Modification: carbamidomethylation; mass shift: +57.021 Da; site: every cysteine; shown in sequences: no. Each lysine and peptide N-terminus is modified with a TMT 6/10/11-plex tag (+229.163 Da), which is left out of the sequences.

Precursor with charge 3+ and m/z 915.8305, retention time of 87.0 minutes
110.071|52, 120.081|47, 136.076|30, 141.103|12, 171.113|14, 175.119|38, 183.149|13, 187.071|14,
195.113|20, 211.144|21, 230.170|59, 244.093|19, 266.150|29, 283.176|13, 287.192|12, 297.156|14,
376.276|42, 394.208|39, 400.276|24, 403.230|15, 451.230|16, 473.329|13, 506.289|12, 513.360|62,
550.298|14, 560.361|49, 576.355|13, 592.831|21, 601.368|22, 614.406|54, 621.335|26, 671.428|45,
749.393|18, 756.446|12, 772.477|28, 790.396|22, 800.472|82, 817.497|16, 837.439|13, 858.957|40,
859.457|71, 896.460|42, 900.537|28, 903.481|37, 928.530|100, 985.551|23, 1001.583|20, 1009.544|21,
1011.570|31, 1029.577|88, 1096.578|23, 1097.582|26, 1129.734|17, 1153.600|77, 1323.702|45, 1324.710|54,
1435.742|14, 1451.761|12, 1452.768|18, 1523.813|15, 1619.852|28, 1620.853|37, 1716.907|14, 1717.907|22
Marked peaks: 928.530 -> b7, 1029.577 -> b8, 800.472 -> b6, 1153.600 -> y10, 859.457 -> y16++ iso1, 513.360 -> b3, 230.170 -> intact tag, 614.406 -> b4, 1324.710 -> y12 iso1, 120.081 -> immonium F, 671.428 -> b5, 1323.702 -> y12, 896.460 -> y7, 858.957 -> y16++, 394.208 -> int PPAQ, 175.119 -> y1, 1620.853 -> y15 iso1, 1011.570 -> b8-H2O, 266.150 -> int PPA, 1619.852 -> y15, 772.477 -> a6, 900.537 -> a7, 1097.582 -> y9 iso1, 621.335 -> y5, 400.276 -> b2, 1096.578 -> y9, 1717.907 -> y16 iso1, 1009.544 -> y8, 1001.583 -> a8, 195.113 -> int PP, 749.393 -> y6, 1452.768 -> y13 iso1, 451.230 -> int PPAQG, 403.230 -> y3, 171.113 -> int GL, 550.298 -> y4, 1716.907 -> y16, 187.071 -> int GE, 297.156 -> int PAQ, 1451.761 -> y13, 287.192 -> b1
Top candidate: GLLTGEQTPPAQGLGSLFQAFVER
Chance of being right: 99%
Other possibilities: nothing close
PTMs: only the fixed ones | Monoisotopic mass: 2744.4700 Da | From protein: Secernin-2 (Scrn2, Q8VCA8) | Organism: Mus musculus | Observed mass: 2744.470 Da | Residues the ladder does not order: P10-A11, G13-L14, V22-E23

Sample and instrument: In terms of species, the sample is from Mus musculus. Tissue lysis in RIPA, acetone precipitation, trypsin digestion, TMT11plex labelling, ZIC-HILIC glycopeptide enrichment; Vanquish Neo nanoLC, Orbitrap Exploris 240, DDA stepped HCD. Conditions of this sample: strain: C57BL/6N; sex: male and female mixed in TMT set. The enzyme used for digestion was trypsin. Fragmentation: HCD; instrument: Orbitrap Exploris 240.